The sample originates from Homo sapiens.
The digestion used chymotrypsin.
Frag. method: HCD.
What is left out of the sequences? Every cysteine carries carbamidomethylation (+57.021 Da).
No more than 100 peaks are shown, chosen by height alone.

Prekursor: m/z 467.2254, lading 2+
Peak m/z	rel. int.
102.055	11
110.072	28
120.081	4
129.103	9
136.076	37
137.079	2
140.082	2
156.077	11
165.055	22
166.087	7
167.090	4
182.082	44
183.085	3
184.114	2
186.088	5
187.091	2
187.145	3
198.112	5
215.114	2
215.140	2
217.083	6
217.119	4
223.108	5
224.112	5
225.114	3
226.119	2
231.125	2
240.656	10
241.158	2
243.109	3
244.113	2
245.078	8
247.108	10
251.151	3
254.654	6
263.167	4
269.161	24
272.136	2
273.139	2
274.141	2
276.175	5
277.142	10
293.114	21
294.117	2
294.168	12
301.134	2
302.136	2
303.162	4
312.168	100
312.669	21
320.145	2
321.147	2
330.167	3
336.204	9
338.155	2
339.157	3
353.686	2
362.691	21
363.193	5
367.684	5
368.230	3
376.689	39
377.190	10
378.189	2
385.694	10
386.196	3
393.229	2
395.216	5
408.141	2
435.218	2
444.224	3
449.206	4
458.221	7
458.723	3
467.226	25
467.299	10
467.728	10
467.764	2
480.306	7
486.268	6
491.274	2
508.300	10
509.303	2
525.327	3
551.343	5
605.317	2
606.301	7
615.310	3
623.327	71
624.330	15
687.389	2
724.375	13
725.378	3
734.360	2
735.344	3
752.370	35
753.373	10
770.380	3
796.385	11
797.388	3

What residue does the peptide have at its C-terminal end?
Tyrosine, symbol Y.

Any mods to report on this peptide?
None to report.

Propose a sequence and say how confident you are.
* HRTLDEY (confident)

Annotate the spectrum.
312.168  b5(2+)
623.327  b5
182.082  y1
376.689  b6(2+)
136.076  imm. Y
752.370  b6
110.072  imm. H
467.226  p(2+)
293.114  y2-H2O
312.669  b5(2+) M+1
624.330  b5 M+1
724.375  a6
294.168  b2
796.385  y6
102.055  imm. E
377.190  b6(2+) M+1
277.142  b2-NH3
467.728  p(2+) M+1
508.300  b4
753.373  b6 M+1
245.078  internal-DE
458.221  p-H2O(2+)
480.306  a4
606.301  b5-NH3
254.654  b4(2+)
486.268  internal-RTLD
217.083  internal-DE-CO
367.684  b6-H2O(2+)
395.216  b3
303.162  b5-H2O(2+)
797.388  y6 M+1
725.378  a6 M+1
735.344  b6-NH3
458.723  p-H2O(2+) M+1
330.167  internal-TLD
187.145  internal-TL-CO
183.085  y1 M+1
491.274  b4-NH3
137.079  imm. Y M+1
605.317  b5-H2O
734.360  b6-H2O
408.141  y3-H2O
215.140  internal-TL
509.303  b4 M+1
294.117  y2-H2O M+1

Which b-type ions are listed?
b2, b3, b4, b5 and b6.

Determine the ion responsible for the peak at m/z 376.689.
The peak at m/z 376.689 belongs to b6(2+), i.e. the first 6 residues (HRTLDE), charge 2+.

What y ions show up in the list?
y1 and y6.

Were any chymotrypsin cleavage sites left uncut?
1 (after L4).